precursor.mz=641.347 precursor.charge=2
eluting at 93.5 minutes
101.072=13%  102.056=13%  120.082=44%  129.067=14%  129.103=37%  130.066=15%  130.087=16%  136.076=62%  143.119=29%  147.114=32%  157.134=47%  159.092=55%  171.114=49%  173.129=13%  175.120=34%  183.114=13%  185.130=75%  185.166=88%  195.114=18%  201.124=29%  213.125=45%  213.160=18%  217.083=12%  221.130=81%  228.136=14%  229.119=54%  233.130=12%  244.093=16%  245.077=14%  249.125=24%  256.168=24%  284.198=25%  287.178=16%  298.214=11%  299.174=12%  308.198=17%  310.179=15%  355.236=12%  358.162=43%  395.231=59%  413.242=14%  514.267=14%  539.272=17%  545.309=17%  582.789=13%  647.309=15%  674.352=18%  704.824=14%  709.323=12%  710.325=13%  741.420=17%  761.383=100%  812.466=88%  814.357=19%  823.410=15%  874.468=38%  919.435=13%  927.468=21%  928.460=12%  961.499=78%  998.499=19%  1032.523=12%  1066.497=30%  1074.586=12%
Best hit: VALAINDFQYK
Certainty: confident, 99%
Chemical formula: C60H92N14O17; Theoretical neutral mass: 1280.6765 Da; Intensity explained: 20%; Backbone bonds with an ion: 5 of 10; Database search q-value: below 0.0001; Taxon: Candida albicans; Measured neutral mass: 1280.679 Da; Residues whose order the peaks leave open: V1-A2, I5-Q9
Assigned peaks: 101.072 Q immonium, 120.082 F immonium, 129.103 y(1)-H2O, 130.087 y(1)-NH3, 136.076 Y immonium, 143.119 a(2), 147.114 y(1), 171.114 b(2), 284.198 b(3), 310.179 y(2), 355.236 b(4), 927.468 y(7), 998.499 y(8)

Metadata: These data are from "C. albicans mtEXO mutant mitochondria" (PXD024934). The sample was sourced from Candida albicans. Sample details: material: isolated mitochondria; extract: FASP trypsin digest. The peptides come from proteins digested with trypsin. Fragmentation was carried out by HCD, with LTQ Orbitrap Elite as the instrument.